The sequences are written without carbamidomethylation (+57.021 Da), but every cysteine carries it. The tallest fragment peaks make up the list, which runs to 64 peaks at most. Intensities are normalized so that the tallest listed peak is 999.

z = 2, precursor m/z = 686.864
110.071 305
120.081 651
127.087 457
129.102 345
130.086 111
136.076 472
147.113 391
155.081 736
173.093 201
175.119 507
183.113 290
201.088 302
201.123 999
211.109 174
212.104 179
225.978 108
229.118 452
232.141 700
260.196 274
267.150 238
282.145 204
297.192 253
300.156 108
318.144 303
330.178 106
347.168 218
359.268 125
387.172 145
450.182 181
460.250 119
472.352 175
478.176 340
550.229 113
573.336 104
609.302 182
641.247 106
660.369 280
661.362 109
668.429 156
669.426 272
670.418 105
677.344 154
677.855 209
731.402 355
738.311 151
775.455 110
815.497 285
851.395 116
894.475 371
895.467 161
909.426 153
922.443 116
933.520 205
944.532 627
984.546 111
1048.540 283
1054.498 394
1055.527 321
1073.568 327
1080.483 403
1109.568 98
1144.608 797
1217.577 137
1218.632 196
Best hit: GPGLDGTLLIM[Oxidation]NR - 0.80
Fragment assignments: a2 127.087, b2 155.081, y1 175.119, b3 212.104, precursor-18^2 677.855, y6 775.455, y8 933.520, y9-64 984.546, y9 1048.540, y10-17 1144.608, y11 1218.632

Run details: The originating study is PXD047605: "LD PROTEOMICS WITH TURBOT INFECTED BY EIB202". The origin of the sample is Scophthalmus maximus. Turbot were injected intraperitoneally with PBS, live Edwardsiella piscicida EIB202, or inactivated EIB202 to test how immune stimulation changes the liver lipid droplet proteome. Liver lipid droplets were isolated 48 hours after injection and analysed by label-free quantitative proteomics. The sample: material: liver lipid droplets; time: 48 hours post-injection; treatment: PBS injection (control). Proteolytic enzyme: trypsin. Tandem mass spectra were obtained on Q Exactive HF by means of HCD fragmentation.